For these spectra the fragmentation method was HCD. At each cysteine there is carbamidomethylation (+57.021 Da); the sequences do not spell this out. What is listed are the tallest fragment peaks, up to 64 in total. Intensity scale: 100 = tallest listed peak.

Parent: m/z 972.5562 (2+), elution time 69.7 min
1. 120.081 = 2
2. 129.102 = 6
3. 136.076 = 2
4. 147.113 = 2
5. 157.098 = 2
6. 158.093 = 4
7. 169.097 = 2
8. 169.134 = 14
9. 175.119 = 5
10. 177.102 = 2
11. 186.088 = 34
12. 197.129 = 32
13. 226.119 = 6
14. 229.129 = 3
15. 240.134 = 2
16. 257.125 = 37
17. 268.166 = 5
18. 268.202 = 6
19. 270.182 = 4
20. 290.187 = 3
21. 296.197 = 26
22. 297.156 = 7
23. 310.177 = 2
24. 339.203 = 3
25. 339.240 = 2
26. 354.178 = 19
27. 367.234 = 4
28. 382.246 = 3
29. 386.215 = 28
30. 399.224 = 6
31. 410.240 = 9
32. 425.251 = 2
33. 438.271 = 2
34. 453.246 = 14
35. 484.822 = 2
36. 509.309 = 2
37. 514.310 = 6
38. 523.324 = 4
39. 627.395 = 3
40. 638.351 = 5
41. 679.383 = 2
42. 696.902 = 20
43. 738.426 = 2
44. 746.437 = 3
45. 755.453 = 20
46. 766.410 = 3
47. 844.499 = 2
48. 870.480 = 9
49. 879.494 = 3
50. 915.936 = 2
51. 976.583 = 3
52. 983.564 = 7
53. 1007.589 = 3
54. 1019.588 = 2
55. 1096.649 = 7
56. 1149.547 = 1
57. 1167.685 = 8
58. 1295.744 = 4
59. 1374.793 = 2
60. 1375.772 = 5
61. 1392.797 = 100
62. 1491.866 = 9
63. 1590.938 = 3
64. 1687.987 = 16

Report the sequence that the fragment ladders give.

Precursor (2+) at m/z 972.5562: neutral mass 1943.098 Da.

y series from the C-terminal end, starting value H2O + H+ (19.018):
y1 175.119: +156.101 = R
y(n) 386.215: +211.096 = a gap, perhaps N + P
y(n) 514.310: +128.095 = K
y(n) 627.395: +113.085 = L/I
y(n) 755.453: +128.058 = Q
y(n) 870.480: +115.027 = D
y(n) 983.564: +113.084 = L/I
y(n) 1096.649: +113.085 = L/I
y(n) 1167.685: +71.036 = A
y(n) 1295.744: +128.059 = Q
y(n) 1392.797: +97.053 = P
y(n) 1491.866: +99.069 = V
y(n) 1590.938: +99.072 = V
y(n) 1687.987: +97.049 = P
Last y -> MH+ (whole peptide): 256.12 = a gap consistent with Q + Q

Beginning at a proton (1.007), read the b ions from the N-terminus:
b2 186.088: +185.081 = a gap, perhaps A + N, or G + Q
b3 257.125: +71.037 = A
b4 354.178: +97.053 = P
b5 453.246: +99.068 = V

These singly charged ions give only part of the sequence: {185.081}APVVPQALLDQLK{211.096}R. L is written for L/I.

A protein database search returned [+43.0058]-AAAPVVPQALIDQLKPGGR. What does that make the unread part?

185.081: [+43.0058]-AA, 185.080 by calculation
211.096: PGG, 211.096 by calculation
The whole peptide comes to 1943.095 Da, against 1943.098 measured.

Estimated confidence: 99%
Fragment assignments:
158.093 a2
169.097 internal-AP
169.134 internal-PV-CO
175.119 y1
186.088 b2
197.129 internal-PV
226.119 internal-PQ
229.129 a3
240.134 internal-AAP
257.125 b3
268.166 internal-APV
296.197 internal-PVV
297.156 internal-PQA
339.203 internal-AAPV
339.240 internal-LKP
354.178 b4
367.234 internal-APVV
386.215 y4
410.240 internal-PQAL
425.251 a5
453.246 b5
514.310 y5
523.324 internal-PQALI
627.395 y6
638.351 internal-PQALID
696.902 y13²⁺
738.426 y7-NH3
746.437 y14²⁺
755.453 y7
844.499 y16²⁺
870.480 y8
983.564 y9
1096.649 y10
1167.685 y11
1295.744 y12
1374.793 y13-H2O
1375.772 y13-NH3
1392.797 y13
1491.866 y14
1590.938 y15
1687.987 y16